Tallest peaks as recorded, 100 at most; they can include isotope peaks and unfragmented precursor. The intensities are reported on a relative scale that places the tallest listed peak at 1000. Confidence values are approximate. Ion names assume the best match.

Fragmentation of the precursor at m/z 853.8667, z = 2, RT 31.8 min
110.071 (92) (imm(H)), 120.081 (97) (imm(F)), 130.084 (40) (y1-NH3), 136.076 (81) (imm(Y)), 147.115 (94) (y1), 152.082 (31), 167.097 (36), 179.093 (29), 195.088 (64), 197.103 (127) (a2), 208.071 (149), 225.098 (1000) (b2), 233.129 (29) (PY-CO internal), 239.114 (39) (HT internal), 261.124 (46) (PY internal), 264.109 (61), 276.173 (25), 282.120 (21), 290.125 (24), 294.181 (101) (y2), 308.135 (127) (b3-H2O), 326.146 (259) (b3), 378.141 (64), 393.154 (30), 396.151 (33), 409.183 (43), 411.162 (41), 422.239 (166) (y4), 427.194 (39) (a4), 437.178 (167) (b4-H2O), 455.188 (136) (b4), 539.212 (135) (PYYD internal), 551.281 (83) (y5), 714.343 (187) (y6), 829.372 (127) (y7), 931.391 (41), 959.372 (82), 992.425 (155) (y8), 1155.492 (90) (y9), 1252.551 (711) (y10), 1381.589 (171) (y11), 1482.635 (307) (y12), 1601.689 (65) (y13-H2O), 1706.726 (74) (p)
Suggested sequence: SHTEPYYDYEGAFK [very high, 99%]
Calculated monoisotopic mass: 1705.7260 Da
Protein match: Serotransferrin-2 (tf2, A0AAD8DEM1)
Location: 196-209
Measured neutral mass: 1705.719 Da
Order not fixed by the main ion series: S1-H2, G11-A12

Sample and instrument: Source species: Acipenser baerii. Experimental condition: material: seminal plasma; treatment: LH-RH injection. The sample was digested using trypsin. Measurements were performed with Orbitrap Exploris 480 as the instrument.